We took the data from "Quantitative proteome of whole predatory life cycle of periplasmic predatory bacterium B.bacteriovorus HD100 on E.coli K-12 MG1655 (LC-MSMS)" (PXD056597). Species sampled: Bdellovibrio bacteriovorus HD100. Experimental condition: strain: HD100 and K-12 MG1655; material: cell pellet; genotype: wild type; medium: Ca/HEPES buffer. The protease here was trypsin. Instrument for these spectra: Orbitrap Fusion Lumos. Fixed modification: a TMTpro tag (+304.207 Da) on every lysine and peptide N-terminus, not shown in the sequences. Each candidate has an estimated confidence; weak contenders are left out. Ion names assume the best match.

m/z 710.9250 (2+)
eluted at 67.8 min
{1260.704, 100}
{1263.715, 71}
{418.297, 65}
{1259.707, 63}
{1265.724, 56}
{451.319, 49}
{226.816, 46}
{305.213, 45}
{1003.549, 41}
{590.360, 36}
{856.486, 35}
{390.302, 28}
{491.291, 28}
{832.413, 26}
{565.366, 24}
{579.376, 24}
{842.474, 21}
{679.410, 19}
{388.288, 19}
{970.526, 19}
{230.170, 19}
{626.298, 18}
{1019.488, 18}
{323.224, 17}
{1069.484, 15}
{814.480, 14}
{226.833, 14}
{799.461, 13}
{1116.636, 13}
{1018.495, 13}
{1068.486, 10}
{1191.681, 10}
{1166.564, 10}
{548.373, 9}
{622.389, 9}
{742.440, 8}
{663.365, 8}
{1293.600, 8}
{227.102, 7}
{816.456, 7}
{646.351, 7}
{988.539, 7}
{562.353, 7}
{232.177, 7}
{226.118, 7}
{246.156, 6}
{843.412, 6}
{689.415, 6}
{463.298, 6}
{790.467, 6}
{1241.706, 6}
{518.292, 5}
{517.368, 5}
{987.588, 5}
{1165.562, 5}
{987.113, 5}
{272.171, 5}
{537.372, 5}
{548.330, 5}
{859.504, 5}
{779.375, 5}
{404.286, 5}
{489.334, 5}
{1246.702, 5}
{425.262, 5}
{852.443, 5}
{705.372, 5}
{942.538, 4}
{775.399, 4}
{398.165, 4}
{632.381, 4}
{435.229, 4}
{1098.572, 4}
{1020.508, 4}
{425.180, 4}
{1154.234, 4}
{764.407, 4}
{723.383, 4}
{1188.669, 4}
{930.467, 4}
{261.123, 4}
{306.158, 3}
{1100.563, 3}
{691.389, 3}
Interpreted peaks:
ion	m/z
cleaved tag	305.213
a1	390.302
b1	418.297
int FGGY	425.180
y1	451.319
a2	537.372
y2-NH3	562.353
b2	565.366
y2	579.376
b3	622.389
b4	679.410
y3	742.440
y4	799.461
a5	814.480
b5	842.474
y5	856.486
a6	942.538
b6	970.526
y6	1003.549
Assignment: LFGGYQK (0.99)
Modified residues: only the fixed ones
Elemental formula: C55[13C]14H107N11[15N]4O16
Calculated monoisotopic mass: 1419.8371 Da
Bonds covered: 6 of 6
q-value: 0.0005
Source protein: Haem-binding uptake Tiki superfamily ChaN domain-containing protein (Bd2106, Q6MLA7)
Neutral mass: 1419.835 Da
Order not shown by the fragments: none